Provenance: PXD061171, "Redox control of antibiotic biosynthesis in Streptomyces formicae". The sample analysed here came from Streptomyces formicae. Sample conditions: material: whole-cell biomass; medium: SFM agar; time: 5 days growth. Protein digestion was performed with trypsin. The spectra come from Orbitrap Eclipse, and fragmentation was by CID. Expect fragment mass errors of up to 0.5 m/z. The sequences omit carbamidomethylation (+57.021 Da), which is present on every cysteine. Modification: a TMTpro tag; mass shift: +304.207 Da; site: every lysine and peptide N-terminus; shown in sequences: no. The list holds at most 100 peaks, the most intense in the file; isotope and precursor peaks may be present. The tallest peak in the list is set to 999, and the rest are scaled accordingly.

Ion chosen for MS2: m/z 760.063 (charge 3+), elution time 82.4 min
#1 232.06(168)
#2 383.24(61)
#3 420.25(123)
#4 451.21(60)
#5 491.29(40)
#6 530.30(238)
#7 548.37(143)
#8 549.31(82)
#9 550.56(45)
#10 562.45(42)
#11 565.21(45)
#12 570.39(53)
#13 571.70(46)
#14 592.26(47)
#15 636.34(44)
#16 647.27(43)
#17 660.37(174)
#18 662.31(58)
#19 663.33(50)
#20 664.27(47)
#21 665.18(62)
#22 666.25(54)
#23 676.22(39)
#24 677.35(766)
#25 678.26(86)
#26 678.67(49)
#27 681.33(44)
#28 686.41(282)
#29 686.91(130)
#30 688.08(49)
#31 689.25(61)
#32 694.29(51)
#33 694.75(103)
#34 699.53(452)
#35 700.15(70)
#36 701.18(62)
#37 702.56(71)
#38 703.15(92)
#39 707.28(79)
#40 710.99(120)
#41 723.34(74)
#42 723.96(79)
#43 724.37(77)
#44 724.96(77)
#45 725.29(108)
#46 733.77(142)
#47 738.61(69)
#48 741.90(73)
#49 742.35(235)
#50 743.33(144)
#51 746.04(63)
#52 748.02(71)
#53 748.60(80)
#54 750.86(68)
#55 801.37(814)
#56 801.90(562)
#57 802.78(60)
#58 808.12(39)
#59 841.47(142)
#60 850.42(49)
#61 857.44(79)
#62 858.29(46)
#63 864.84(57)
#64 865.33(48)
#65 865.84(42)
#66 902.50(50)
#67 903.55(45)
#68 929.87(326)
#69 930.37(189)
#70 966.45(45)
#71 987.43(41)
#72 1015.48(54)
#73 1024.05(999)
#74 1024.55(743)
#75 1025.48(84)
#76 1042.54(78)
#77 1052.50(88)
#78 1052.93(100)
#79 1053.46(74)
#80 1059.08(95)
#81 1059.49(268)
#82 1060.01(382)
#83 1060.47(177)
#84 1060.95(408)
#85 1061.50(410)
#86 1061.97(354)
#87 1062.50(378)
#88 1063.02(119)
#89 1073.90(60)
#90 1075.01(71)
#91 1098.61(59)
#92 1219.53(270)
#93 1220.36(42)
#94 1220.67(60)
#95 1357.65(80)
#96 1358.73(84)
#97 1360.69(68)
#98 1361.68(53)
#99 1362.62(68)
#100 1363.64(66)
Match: DAADILRPVFDATGGQDGR (confidence 0.99)
Modifications: only the fixed ones
Elemental formula: C91[13C]7H157N27[15N]2O33
Monoisotopic mass: 2277.1674 Da
Explained intensity: 32%
Bonds covered: 8 of 18
Protein's organism: Streptomyces formicae
Measured neutral mass: 2277.167 Da
Residues whose order the peaks leave open: A3-D4, I5-R7, P8-G15
Fragment matches: y2 = 232.06 | b1 = 420.25 | b2 = 491.29 | b7 2+ = 530.30 | b4 = 677.35 | b4 isotope = 678.26 | y15 2+ = 801.37 | b15 2+ = 902.50 | y18 2+ = 929.87 | b16 2+ = 966.45 | b17 2+ = 1024.05 | b7-NH3 = 1042.54 | b18 2+ = 1052.93 | b7 = 1059.49 | y12 = 1219.53 | y12 isotope = 1220.36 | y13-H2O = 1357.65